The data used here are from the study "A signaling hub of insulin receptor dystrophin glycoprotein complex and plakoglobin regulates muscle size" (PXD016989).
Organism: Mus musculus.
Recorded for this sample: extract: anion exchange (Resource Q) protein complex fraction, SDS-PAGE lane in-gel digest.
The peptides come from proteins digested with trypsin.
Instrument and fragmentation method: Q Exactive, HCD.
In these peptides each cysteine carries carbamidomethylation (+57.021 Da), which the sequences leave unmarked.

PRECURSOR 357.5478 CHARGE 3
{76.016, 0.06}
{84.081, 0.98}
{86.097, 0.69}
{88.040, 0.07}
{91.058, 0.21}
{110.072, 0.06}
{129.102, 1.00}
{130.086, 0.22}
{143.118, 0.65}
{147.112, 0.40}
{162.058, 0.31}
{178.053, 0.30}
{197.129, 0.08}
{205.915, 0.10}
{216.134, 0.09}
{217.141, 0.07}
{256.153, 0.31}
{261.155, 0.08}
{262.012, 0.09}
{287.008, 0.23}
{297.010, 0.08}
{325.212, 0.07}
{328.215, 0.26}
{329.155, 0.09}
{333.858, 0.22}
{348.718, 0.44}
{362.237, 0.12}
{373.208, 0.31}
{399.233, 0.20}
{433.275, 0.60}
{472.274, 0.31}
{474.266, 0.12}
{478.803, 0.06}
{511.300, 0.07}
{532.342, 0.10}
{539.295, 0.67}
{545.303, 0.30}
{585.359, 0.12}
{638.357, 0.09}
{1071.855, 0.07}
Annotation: 147.112: y1 +K, 362.237: y3 +SK, 433.275: y4 +A, 217.141: y4(2+), 532.342: y5 +V, 329.155: b3 +DGR, 539.295: b5 +PL, 638.357: b6 +V, 129.102: y1-18, 130.086: y1-17, 88.040: a1, 511.300: a5, 84.081: imm K-17, 86.097: imm L/I
Hits:
- DGRPLVASKK (secure, 99%)
Mods: none
Molecular formula: C46H83N15O14
Error: -2.6 ppm
Matched intensity: 50%
Bonds covered: 5 of 9
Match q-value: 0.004
Stretches of unproven order: D1-R3, P4-L5, S8-K9